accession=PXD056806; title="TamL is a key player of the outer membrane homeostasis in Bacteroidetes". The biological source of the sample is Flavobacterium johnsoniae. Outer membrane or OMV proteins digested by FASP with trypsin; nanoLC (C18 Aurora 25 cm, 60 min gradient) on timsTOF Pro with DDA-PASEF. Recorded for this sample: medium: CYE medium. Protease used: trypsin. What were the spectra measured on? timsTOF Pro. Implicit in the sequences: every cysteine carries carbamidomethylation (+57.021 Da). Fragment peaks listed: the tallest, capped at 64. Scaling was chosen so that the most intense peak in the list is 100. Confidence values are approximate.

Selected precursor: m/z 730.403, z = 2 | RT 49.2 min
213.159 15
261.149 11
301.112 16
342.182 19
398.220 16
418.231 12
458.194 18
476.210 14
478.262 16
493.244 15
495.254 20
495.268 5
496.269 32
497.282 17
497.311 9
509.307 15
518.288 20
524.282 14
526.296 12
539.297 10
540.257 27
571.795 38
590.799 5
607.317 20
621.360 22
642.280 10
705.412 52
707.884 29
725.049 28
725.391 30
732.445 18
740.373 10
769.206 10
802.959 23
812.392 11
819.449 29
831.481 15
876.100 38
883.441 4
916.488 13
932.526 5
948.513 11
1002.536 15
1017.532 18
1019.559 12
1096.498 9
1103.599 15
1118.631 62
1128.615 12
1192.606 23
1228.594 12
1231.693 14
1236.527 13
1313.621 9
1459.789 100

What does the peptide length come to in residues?
Residues: 13.

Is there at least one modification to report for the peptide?
Negative.

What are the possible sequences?
* NNIVSLNPLPHNK, 0.99

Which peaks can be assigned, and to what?
  398.220 y3+
  495.268 y4+
  705.412 y6+
  819.449 y7+
  932.526 y8+
  1019.559 y9+
  1118.631 y10+
  1231.693 y11+
  342.182 b3+
  1002.536 y9-NH3+
  948.513 b9-NH3+

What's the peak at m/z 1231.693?
The peak at m/z 1231.693 is the ion y11+, which here means the last 11 residues (IVSLNPLPHNK), charge 1+.

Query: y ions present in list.
y3, y4, y6, y7, y8, y9, y10 and y11.

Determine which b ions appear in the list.
b3.